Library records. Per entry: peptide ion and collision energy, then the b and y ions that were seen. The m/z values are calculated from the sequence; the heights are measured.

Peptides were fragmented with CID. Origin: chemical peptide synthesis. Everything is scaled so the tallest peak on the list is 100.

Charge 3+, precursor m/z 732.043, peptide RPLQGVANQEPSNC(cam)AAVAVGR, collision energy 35
232.140, 7 (y2); 254.161, 2 (b2); 331.209, 6 (y3); 367.245, 2 (b3); 402.246, 23 (y4); 418.741, 3 (b8²⁺); 459.235, 2 (y9²⁺); 482.770, 11 (b9²⁺);
495.304, 4 (b4); 501.314, 10 (y5); 502.751, 1 (y10²⁺); 547.291, 66 (b10²⁺); 551.277, 100 (y11²⁺); 572.352, 11 (y6); 595.817, 4 (b11²⁺); 615.798, 4 (y12²⁺);
639.333, 5 (b12²⁺); 643.389, 11 (y7); 651.394, 12 (b6); 679.828, 4 (y13²⁺); 696.355, 9 (b13²⁺); 722.431, 10 (b7); 772.368, 5 (y15²⁺); 776.370, 11 (b14²⁺);
803.419, 13 (y8); 811.889, 10 (b15²⁺); 821.902, 1 (y16²⁺); 836.474, 6 (b8); 847.407, 12 (b16²⁺); 850.413, 1 (y17²⁺); 896.942, 31 (b17²⁺); 914.442, 2 (y18²⁺);
917.462, 6 (y9); 932.460, 16 (b18²⁺); 964.532, 8 (b9); 970.984, 4 (y19²⁺); 981.994, 32 (b19²⁺); 1004.494, 4 (y10); 1010.505, 2 (b20²⁺); 1093.575, 39 (b10);
1101.547, 55 (y11); 1230.590, 4 (y12)

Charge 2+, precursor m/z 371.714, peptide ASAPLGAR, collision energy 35
159.076, 14 (b2); 175.119, 2 (y1); 230.114, 9 (b3); 257.161, 71 (y5²⁺); 292.679, 69 (y6²⁺); 303.178, 10 (y3); 327.166, 2 (b4); 336.195, 4 (y7²⁺);
416.262, 3 (y4); 440.250, 5 (b5); 513.314, 100 (y5); 584.352, 33 (y6); 671.383, 2 (y7)

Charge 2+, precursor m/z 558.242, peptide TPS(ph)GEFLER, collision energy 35
175.119, 6 (y1); 199.108, 18 (b2); 304.162, 10 (y2); 366.106, 2 (b3); 417.246, 14 (y3); 423.128, 2 (b4); 459.192, 24 (y7²⁺); 507.718, 100 (y8²⁺);
552.170, 1 (b5); 564.314, 29 (y4); 693.357, 5 (y5); 699.239, 4 (b6); 750.378, 25 (y6); 812.323, 1 (b7); 917.376, 17 (y7); 941.365, 3 (b8);
1014.429, 1 (y8)

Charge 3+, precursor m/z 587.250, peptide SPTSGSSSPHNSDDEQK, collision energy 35
185.092, 7 (b2); 275.171, 8 (y2); 286.140, 1 (b3); 373.172, 8 (b4); 404.214, 5 (y3); 430.193, 2 (b5); 463.204, 4 (b10²⁺); 486.704, 6 (y8²⁺);
517.225, 3 (b6); 519.241, 8 (y4); 520.226, 100 (b11²⁺); 563.742, 1 (b12²⁺); 578.747, 21 (y10²⁺); 604.257, 1 (b7); 621.255, 2 (b13²⁺); 622.263, 4 (y11²⁺);
634.268, 2 (y5); 665.779, 28 (y12²⁺); 678.769, 9 (b14²⁺); 694.290, 39 (y13²⁺); 721.300, 14 (y6); 737.806, 42 (y14²⁺); 743.290, 3 (b15²⁺); 807.319, 3 (b16²⁺);
835.343, 3 (y7); 836.856, 6 (y16²⁺); 925.401, 1 (b10); 972.402, 2 (y8); 1069.454, 2 (y9)

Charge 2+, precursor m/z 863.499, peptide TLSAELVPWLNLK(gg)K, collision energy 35
389.251, 1 (y2); 502.335, 3 (y3); 556.335, 1 (y8²⁺); 615.335, 4 (b6); 616.378, 5 (y4); 712.917, 1 (y11²⁺); 714.403, 8 (b7); 729.462, 2 (y5);
756.433, 4 (y12²⁺); 915.541, 2 (y6); 1012.594, 100 (y7); 1110.619, 1 (b10); 1111.662, 14 (y8); 1224.746, 5 (y9); 1353.789, 2 (y10)